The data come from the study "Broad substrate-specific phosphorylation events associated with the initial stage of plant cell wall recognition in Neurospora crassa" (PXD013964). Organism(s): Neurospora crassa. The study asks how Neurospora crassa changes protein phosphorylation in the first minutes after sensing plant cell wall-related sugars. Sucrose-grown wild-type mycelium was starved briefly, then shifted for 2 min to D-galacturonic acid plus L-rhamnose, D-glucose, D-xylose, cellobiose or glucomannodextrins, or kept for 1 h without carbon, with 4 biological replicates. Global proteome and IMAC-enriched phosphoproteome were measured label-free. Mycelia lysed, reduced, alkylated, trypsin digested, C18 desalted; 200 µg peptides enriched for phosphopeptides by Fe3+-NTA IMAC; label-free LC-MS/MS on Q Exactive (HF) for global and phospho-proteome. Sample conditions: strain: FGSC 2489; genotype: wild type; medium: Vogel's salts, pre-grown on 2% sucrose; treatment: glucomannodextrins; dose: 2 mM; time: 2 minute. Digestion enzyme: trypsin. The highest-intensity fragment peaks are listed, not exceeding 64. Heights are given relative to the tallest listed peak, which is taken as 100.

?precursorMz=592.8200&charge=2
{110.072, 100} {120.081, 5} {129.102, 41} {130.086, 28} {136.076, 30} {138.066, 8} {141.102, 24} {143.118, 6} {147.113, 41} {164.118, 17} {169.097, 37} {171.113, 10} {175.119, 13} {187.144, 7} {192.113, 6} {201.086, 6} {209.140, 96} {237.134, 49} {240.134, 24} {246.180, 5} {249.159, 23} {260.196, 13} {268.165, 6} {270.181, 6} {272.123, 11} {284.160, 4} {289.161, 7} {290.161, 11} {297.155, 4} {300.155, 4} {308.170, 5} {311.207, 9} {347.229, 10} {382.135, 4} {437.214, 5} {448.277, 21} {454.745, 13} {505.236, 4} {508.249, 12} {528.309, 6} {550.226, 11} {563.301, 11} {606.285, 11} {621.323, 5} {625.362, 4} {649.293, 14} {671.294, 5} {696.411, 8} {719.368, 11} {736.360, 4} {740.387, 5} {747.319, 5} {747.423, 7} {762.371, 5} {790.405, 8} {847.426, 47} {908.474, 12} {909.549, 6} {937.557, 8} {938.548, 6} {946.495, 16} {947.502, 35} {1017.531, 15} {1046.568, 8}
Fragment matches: H immonium at 110.072, y1-H2O at 129.102, y1-NH3 at 130.086, int(VA-CO) at 143.118, y1 at 147.113, int(VA) at 171.113, int(AE) at 201.086, a2 at 209.140, b2 at 237.134, y2 at 260.196, int(AEA) at 272.123, b3-H2O at 290.161, int(VAE) at 300.155, b3 at 308.170, y3 at 347.229, b4 at 437.214, y4 at 448.277, b5 at 508.249, y5 at 563.301, b7 at 736.360, y7 at 747.423, y9 at 947.502, y10 at 1046.568
Match: HVAEAIDTSLK at M+1 [90%] / YLPADHEVIK [5%]
Different peptides fit this precursor.
Formula: C51H86N14O18; Matched intensity: 53%; Cleavages seen: 10 of 10; Stretches of unproven order: none